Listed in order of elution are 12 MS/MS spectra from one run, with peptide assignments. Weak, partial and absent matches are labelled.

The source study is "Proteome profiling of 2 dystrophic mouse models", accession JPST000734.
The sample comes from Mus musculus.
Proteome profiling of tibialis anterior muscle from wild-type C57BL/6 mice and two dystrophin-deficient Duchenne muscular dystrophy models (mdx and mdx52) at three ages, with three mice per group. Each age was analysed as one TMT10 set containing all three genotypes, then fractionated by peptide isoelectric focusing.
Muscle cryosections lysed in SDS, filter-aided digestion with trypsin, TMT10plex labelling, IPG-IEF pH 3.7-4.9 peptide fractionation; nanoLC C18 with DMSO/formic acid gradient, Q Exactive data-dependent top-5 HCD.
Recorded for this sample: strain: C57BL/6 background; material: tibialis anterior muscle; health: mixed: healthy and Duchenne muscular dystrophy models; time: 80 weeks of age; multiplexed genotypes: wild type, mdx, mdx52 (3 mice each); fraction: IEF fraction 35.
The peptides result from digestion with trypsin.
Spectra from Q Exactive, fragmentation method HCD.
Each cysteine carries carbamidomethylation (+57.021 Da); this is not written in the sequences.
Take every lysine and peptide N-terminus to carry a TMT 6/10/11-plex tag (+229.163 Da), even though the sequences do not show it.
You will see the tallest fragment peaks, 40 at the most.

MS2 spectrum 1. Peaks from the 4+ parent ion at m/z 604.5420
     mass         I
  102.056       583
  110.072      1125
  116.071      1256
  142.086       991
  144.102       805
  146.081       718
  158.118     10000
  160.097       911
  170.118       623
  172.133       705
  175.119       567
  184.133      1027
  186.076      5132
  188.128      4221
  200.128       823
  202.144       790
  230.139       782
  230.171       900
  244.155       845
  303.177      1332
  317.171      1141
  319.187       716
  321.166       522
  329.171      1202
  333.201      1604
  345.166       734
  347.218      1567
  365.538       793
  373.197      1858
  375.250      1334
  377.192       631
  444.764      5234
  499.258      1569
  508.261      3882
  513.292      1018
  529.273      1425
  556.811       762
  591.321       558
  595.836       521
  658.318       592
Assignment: no confident match

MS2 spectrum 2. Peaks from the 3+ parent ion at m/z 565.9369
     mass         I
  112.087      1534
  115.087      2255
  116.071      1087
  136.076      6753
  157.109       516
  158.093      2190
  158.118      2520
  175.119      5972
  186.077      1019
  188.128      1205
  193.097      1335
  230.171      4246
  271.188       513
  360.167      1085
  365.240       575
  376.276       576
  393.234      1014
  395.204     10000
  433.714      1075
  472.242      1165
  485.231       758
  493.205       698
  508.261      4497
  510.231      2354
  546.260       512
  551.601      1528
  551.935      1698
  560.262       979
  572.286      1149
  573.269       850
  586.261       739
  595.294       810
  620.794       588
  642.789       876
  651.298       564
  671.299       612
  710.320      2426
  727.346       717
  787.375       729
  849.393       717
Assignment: YDSDRYRDGYR picked at isotope +1 (very likely)
Calculated monoisotopic mass: 1693.8011 Da | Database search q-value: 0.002 | Protein's organism: Mus musculus
What each peak is: R-NH3 immonium at 112.087 | Y immonium at 136.076 | y(1)-H2O at 157.109 | y(1)-NH3 at 158.093 | y(1) at 175.119 | cleaved tag at 230.171 | a(1) at 365.240 | b(1) at 393.234 | y(3) at 395.204 | b(5)²⁺ at 433.714 | y(4)-NH3 at 493.205 | b(2) at 508.261 | y(4) at 510.231 | b(3) at 595.294 | y(10)-H2O²⁺ at 642.789 | b(4) at 710.320 | b(5)-NH3 at 849.393

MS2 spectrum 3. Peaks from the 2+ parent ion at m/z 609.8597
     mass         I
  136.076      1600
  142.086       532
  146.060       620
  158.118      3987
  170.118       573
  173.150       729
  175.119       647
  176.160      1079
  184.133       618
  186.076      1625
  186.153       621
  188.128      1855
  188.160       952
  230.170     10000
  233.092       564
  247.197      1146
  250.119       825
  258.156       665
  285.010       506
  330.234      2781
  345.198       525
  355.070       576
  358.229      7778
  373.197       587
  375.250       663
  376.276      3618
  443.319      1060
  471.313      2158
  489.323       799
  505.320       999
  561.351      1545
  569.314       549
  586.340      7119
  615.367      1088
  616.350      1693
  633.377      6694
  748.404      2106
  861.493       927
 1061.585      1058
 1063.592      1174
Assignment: QLS(-h2o)ESSK (long shot); QIS(-h2o)ESSK (long shot); QLSES(-h2o)SK (long shot); QLSESS(-h2o)K (long shot)
What each peak is for the leading candidate: cleaved tag at 230.170 | a(1) at 330.234 | b(1) at 358.229 | y(1) at 376.276 | a(2) at 443.319 | b(2) at 471.313 | y(5) at 748.404 | y(6) at 861.493

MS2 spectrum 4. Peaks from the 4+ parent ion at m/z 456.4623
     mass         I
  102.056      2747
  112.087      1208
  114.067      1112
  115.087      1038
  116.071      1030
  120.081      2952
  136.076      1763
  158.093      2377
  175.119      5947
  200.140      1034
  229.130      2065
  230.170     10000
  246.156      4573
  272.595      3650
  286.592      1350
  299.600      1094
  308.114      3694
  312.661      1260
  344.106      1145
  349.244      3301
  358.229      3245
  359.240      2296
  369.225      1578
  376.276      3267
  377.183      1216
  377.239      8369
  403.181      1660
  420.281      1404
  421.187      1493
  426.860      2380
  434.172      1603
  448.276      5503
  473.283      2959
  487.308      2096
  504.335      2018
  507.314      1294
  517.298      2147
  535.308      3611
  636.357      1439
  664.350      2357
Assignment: FASEANGYQDNIAR, carrying a calcium ion in place of two protons (+37.947 Da) at an undetermined site (very likely)
Protein's organism: Mus musculus
What each peak is: E immonium at 102.056 | R-NH3 immonium at 112.087 | F immonium at 120.081 | Y immonium at 136.076 | y(1)-NH3 at 158.093 | y(1) at 175.119 | y(2)-NH3 at 229.130 | cleaved tag at 230.170 | y(2) at 246.156 | a(1) at 349.244 | y(3) at 359.240 | b(1) at 377.239 | a(2) at 420.281 | b(2) at 448.276 | y(4) at 473.283 | a(3) at 507.314 | b(3)-H2O at 517.298 | b(3) at 535.308 | a(4) at 636.357 | b(4) at 664.350

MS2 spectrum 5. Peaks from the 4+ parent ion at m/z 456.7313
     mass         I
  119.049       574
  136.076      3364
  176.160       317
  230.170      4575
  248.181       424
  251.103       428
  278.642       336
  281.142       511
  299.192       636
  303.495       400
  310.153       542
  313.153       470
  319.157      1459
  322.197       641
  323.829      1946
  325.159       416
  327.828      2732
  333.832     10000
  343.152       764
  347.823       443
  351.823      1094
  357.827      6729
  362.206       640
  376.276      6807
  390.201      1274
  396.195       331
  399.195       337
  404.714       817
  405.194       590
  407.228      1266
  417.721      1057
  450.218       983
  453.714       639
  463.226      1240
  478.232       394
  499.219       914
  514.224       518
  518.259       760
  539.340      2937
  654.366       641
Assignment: CQTLVSDVDYK + a potassium ion in place of a proton (+37.956 Da) (site open) (very likely)
Protein's organism: Mus musculus
What each peak is: Y immonium at 136.076 | cleaved tag at 230.170 | a(1) at 362.206 | y(1) at 376.276 | b(1) at 390.201 | y(4)²⁺ at 396.195 | y(5)²⁺ at 453.714 | b(2) at 518.259 | y(2) at 539.340

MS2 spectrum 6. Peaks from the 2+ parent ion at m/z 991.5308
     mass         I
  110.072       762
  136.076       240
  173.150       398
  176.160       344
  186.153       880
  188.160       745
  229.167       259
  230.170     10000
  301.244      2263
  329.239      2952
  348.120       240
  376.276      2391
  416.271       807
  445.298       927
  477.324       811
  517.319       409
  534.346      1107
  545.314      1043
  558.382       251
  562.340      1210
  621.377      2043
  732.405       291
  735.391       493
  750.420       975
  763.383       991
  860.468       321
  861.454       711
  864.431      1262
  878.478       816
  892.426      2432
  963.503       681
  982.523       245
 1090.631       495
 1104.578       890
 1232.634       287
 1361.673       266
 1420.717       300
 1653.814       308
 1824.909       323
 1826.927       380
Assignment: VSEW(diox)EVIQESGTK (very likely)
Calculated monoisotopic mass: 1981.0410 Da | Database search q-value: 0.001 | Protein's organism: Mus musculus
What each peak is: cleaved tag at 230.170 | a(1) at 301.244 | b(1) at 329.239 | internal-EW(diox) at 348.120 | y(1) at 376.276 | b(2) at 416.271 | y(2) at 477.324 | a(3) at 517.319 | y(3) at 534.346 | b(3) at 545.314 | y(4) at 621.377 | y(5)-H2O at 732.405 | a(4) at 735.391 | y(5) at 750.420 | b(4) at 763.383 | y(6)-H2O at 860.468 | y(6)-NH3 at 861.454 | a(5) at 864.431 | y(6) at 878.478 | b(5) at 892.426 | parent-H2O²⁺ at 982.523 | y(8) at 1090.631 | b(7) at 1104.578 | b(8) at 1232.634 | b(9) at 1361.673 | y(10)-NH3 at 1420.717 | y(12) at 1653.814

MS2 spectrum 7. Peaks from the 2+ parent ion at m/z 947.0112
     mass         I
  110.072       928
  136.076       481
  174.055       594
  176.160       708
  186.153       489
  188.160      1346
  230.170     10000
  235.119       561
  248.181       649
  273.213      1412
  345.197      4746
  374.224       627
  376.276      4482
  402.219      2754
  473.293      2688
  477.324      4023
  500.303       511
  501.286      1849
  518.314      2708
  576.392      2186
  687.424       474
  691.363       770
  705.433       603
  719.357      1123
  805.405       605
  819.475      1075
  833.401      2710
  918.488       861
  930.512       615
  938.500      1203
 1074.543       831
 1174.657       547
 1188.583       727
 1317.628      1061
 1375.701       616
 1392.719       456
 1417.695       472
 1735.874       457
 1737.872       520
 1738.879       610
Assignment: DGVW(diox)NLQNEVTK (very likely)
Calculated monoisotopic mass: 1892.0045 Da | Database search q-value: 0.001 | Protein's organism: Mus musculus
What each peak is: cleaved tag at 230.170 | b(1) at 345.197 | a(2) at 374.224 | y(1) at 376.276 | b(2) at 402.219 | a(3) at 473.293 | y(2) at 477.324 | b(3) at 501.286 | y(3) at 576.392 | y(4)-H2O at 687.424 | a(4) at 691.363 | y(4) at 705.433 | b(4) at 719.357 | a(5) at 805.405 | y(5) at 819.475 | b(5) at 833.401 | y(6)-NH3 at 930.512 | parent-NH3²⁺ at 938.500 | b(7) at 1074.543 | y(8) at 1174.657 | b(8) at 1188.583 | b(9) at 1317.628 | y(9)-NH3 at 1375.701

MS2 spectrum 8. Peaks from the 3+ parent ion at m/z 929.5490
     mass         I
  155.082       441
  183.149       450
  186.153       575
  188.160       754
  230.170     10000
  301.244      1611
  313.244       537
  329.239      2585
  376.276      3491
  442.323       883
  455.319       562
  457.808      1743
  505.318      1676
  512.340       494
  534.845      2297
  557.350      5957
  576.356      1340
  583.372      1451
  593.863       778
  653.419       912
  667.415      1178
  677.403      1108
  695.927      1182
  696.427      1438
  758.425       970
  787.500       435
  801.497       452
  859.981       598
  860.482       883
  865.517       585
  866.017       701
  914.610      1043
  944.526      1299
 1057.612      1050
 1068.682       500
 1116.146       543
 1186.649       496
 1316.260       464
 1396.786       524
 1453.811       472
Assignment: VLDKPGPPAGPLEIN(-nh3)GLTAEK (likely)
What each peak is: internal-PG at 155.082 | cleaved tag at 230.170 | a(1) at 301.244 | b(1) at 329.239 | y(1) at 376.276 | b(2) at 442.323 | internal-KP at 455.319 | b(4)²⁺ at 457.808 | y(2) at 505.318 | internal-KPG at 512.340 | b(6)²⁺ at 534.845 | b(3) at 557.350 | y(3) at 576.356 | b(7)²⁺ at 583.372 | b(9)²⁺ at 667.415 | y(4) at 677.403 | b(10)²⁺ at 695.927 | b(10)²⁺ iso1 at 696.427 | y(15)²⁺ at 859.981 | y(15)²⁺ iso1 at 860.482 | b(13)²⁺ at 865.517 | b(13)²⁺ iso1 at 866.017 | b(4) at 914.610 | y(7) at 944.526 | y(8) at 1057.612 | b(6) at 1068.682 | y(9) at 1186.649 | y(11) at 1396.786 | y(12) at 1453.811

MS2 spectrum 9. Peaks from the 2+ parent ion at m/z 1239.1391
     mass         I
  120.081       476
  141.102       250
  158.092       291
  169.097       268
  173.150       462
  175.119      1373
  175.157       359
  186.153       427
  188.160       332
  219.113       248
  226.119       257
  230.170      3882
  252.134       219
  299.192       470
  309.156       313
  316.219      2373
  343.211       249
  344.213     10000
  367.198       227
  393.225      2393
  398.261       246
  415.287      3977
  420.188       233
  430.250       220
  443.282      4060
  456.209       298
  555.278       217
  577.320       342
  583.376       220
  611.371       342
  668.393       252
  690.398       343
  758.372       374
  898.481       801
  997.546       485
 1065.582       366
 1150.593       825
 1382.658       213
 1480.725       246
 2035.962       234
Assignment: NVPAGTEVVCAPPTAYIDFAR (very likely)
Calculated monoisotopic mass: 2476.2623 Da | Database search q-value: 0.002 | Protein's organism: Mus musculus | Specificity: one end was not made by the enzyme
What each peak is: F immonium at 120.081 | internal-PA-CO at 141.102 | y(1)-NH3 at 158.092 | internal-PA at 169.097 | y(1) at 175.119 | internal-FA at 219.113 | internal-PAG at 226.119 | cleaved tag at 230.170 | a(1) at 316.219 | b(1) at 344.213 | internal-APPT at 367.198 | y(3) at 393.225 | a(2) at 415.287 | b(2) at 443.282 | internal-PAGTE at 456.209 | internal-PAGTEV at 555.278 | a(4) at 583.376 | b(4) at 611.371 | b(5) at 668.393 | b(7) at 898.481 | b(8) at 997.546 | y(10) at 1150.593 | y(13) at 1480.725

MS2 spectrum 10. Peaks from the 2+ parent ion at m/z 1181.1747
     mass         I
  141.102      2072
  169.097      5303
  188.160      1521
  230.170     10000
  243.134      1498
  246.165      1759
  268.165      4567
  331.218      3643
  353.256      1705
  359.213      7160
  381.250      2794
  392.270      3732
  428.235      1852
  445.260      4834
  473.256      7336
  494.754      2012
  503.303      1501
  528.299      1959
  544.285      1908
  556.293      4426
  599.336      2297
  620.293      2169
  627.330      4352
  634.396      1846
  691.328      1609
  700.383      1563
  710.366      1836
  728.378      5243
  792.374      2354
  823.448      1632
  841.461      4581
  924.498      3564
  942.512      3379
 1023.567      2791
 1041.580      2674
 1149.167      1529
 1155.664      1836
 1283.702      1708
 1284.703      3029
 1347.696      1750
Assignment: unknown

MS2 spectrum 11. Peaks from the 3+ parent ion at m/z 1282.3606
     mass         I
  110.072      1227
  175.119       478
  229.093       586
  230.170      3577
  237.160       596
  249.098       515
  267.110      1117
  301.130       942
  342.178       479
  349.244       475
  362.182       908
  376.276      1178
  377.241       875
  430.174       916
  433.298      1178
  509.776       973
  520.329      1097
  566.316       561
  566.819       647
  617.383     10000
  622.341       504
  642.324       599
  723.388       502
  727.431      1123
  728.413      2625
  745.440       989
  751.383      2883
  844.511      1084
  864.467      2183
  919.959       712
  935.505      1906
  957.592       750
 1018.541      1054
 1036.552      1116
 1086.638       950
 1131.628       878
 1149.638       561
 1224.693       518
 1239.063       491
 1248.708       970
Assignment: FTGSELATLVNNLNDAQDIIVYHELVQPSGK picked at isotope +1 (very likely)
Calculated monoisotopic mass: 3843.0460 Da | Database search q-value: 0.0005 | Protein's organism: Mus musculus
What each peak is: H immonium at 110.072 | internal-NN at 229.093 | cleaved tag at 230.170 | internal-HE-H2O at 249.098 | internal-HE at 267.110 | internal-YH at 301.130 | internal-NNL at 342.178 | a(1) at 349.244 | y(1) at 376.276 | b(1) at 377.241 | internal-YHE at 430.174 | y(2) at 433.298 | y(3) at 520.329 | y(4) at 617.383 | b(4) at 622.341 | a(5) at 723.388 | y(5)-H2O at 727.431 | y(5)-NH3 at 728.413 | y(5) at 745.440 | b(5) at 751.383 | y(6) at 844.511 | b(6) at 864.467 | b(7) at 935.505 | y(7) at 957.592 | b(8)-H2O at 1018.541 | b(8) at 1036.552 | y(8) at 1086.638 | b(9)-H2O at 1131.628 | b(9) at 1149.638 | b(10) at 1248.708

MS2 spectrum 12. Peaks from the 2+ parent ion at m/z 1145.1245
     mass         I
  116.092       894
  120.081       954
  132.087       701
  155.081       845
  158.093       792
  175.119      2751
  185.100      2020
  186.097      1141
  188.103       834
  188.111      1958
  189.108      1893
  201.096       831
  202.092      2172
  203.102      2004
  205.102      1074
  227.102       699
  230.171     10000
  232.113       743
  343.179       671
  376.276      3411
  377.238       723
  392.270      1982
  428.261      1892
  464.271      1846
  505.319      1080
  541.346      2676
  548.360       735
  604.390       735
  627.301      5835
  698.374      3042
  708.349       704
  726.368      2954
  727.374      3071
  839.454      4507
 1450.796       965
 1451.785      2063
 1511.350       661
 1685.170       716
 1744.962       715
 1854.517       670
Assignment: FSM(diox)VLPEVEAALAEIPGVR (toss-up)
What each peak is: F immonium at 120.081 | y(1)-NH3 at 158.093 | y(1) at 175.119 | cleaved tag at 230.171 | b(1) at 377.238 | y(4) at 428.261 | b(2) at 464.271 | y(5) at 541.346 | b(3) at 627.301 | a(4) at 698.374 | b(4) at 726.368 | b(5) at 839.454 | y(14) at 1450.796